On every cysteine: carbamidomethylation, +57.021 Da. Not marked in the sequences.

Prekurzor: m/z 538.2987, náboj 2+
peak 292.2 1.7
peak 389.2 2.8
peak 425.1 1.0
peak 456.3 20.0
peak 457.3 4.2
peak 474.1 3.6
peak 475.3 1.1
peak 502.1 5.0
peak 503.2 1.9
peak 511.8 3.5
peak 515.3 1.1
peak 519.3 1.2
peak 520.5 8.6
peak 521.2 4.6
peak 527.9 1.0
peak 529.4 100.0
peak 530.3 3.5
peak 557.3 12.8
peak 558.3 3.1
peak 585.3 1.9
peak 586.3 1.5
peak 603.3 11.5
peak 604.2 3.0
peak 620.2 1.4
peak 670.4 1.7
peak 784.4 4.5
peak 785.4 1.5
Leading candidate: QYNLTPLAR
Assignment confidence: confident, 99%
Modified residues: none
Theoretical neutral mass: 1074.5822 Da
Mass error: +0.6 ppm
Share of listed intensity explained: 84%
Bond coverage: 4 of 8
Stretches of unproven order: N3-L4, P6-R9
Fragment ions: precursor-H2O++ 529.4; y4 456.3; y5 557.3; b5-NH3 603.3; b4-NH3 502.1; y7 784.4; y4 M+1 457.3; y8++ 474.1; y5 M+1 558.3; b5-NH3 M+1 604.2; b3-NH3 389.2; b4-NH3 M+1 503.2; y7 M+1 785.4; b4 519.3

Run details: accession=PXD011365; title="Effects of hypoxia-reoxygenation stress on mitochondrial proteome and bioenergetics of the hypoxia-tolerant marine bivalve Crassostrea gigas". Material from Magallana gigas was analysed. The sample: material: gill mitochondria; extract: phosphoprotein-enriched mitochondrial proteins. Protease: trypsin. Expect fragment mass errors of up to 0.5 m/z.